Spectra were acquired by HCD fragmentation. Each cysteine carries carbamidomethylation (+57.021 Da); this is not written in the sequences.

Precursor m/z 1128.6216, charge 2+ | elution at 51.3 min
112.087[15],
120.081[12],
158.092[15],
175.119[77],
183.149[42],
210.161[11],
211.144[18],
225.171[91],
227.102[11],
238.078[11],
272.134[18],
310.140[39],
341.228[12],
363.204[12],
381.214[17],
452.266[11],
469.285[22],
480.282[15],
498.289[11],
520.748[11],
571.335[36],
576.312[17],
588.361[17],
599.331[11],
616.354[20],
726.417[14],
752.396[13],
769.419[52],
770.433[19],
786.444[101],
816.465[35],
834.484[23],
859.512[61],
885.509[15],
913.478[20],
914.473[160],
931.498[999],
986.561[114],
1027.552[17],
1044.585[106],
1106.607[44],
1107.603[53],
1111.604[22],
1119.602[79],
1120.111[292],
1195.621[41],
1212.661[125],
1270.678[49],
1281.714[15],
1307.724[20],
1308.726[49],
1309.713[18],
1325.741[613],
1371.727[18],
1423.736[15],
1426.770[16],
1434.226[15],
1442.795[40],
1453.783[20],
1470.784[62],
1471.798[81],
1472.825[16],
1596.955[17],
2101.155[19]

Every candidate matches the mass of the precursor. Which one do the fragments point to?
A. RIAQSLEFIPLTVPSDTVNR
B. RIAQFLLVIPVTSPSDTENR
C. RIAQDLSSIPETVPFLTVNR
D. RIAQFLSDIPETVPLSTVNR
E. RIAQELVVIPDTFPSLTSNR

The answer is D. Counting the matched b and y ions gives 3 for A, 4 for B, 4 for C, 16 for D and 3 for E.

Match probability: 0.99
What each peak is:
b8	931.498
y12	1325.741
p-NH3++	1120.111
b8-NH3	914.473
y11	1212.661
y9	986.561
b9	1044.585
y7	786.444
b13 isotope	1471.798
p-H2O++	1119.602
y1	175.119
b13	1470.784
y7-NH3	769.419
b11	1270.678
y12-NH3	1308.726
int IP-CO	183.149
y11-NH3	1195.621
a13	1442.795
b7	816.465
b4	469.285
y12-H2O	1307.724
b13-NH3	1453.783
b5	616.354
b8-H2O	913.478
b12	1371.727
int IP	211.144
y2-NH3	272.134
b9-NH3	1027.552
y5	576.312
a5	588.361
y8	885.509
y1-NH3	158.092
imm R-NH3	112.087
y13-NH3	1423.736
b3	341.228
imm F	120.081
b4-NH3	452.266
b5-NH3	599.331
int PLSTV	498.289
int PE	227.102